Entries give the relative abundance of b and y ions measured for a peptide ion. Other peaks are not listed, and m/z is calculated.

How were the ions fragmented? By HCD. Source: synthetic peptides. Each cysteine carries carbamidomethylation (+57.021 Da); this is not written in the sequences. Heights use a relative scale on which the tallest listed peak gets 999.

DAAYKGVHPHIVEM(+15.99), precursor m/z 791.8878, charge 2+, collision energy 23
BEGIN PEAKS
1) 709.365  999 (b13++)
2) 842.416  887 (b8+)
3) 741.360  883 (y6+)
4) 644.844  591 (b12++)
5) 1034.509  436 (y9+)
6) 734.374  400 (y13++)
7) 258.108  293 (b3+)
8) 705.357  281 (b7+)
9) 595.309  268 (b11++)
10) 394.164  258 (y3+)
11) 1189.611  255 (b11+)
12) 878.419  237 (y7+)
13) 663.337  235 (y11++)
14) 166.053  231 (y1+)
15) 295.096  212 (y2+)
16) 421.172  173 (b4+)
17) 1288.680  159 (b12+)
18) 698.856  149 (y12++)
19) 538.767  120 (b10++)
20) 1162.604  119 (y10+)
21) 581.805  102 (y10++)
22) 1076.527  92 (b10+)
23) 507.248  92 (y4+)
24) 606.288  65 (b6+)
25) 187.071  62 (b2+)
26) 644.307  58 (y5+)
27) 549.267  54 (b5+)
28) 977.487  43 (y8+)
END PEAKS

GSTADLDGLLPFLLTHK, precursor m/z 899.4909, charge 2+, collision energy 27
BEGIN PEAKS
1) 855.509  999 (y7+)
2) 968.593  474 (y8+)
3) 1253.725  419 (y11+)
4) 1138.698  380 (y10+)
5) 830.389  167 (b9+)
6) 385.219  163 (y3+)
7) 545.257  130 (b6+)
8) 432.173  129 (b5+)
9) 1366.809  124 (y12+)
10) 498.303  121 (y4+)
11) 943.473  117 (b10+)
12) 1481.836  114 (y13+)
13) 660.284  97 (b7+)
14) 1081.677  84 (y9+)
15) 284.172  76 (y2+)
16) 611.388  58 (y5+)
17) 776.940  52 (y14++)
18) 317.146  49 (b4+)
19) 827.464  46 (y15++)
20) 717.305  46 (b8+)
21) 741.422  39 (y13++)
22) 683.908  36 (y12++)
23) 246.108  35 (b3+)
24) 758.456  27 (y6+)
25) 1552.873  21 (y14+)
26) 147.113  17 (y1+)
27) 1300.678  15 (b13+)
28) 1413.762  14 (b14+)
29) 1187.594  13 (b12+)
30) 870.980  9 (y16++)
31) 569.853  8 (y10++)
32) 826.438  5 (b16++)
33) 1514.810  5 (b15+)
34) 145.061  4 (b2+)
35) 1651.869  4 (b16+)
36) 1040.526  3 (b11+)
END PEAKS

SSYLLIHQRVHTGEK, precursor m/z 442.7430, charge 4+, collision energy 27
BEGIN PEAKS
1) 659.373  999 (y11++)
2) 531.967  759 (y13+++)
3) 477.612  567 (y12+++)
4) 602.831  505 (y10++)
5) 715.915  477 (y12++)
6) 546.289  471 (y9++)
7) 560.978  301 (y14+++)
8) 175.071  268 (b2+)
9) 439.918  258 (y11+++)
10) 147.113  171 (y1+)
11) 477.759  142 (y8++)
12) 402.223  90 (y10+++)
13) 564.303  64 (b5+)
14) 364.528  56 (y9+++)
15) 434.225  48 (y4+)
16) 333.177  27 (y3+)
17) 451.219  22 (b4+)
18) 338.135  20 (b3+)
19) 413.730  19 (y7++)
20) 276.155  16 (y2+)
21) 276.156  16 (y7+++)
22) 670.352  13 (y6+)
23) 571.283  12 (y5+)
24) 954.512  11 (y8+)
25) 797.447  9 (y13++)
END PEAKS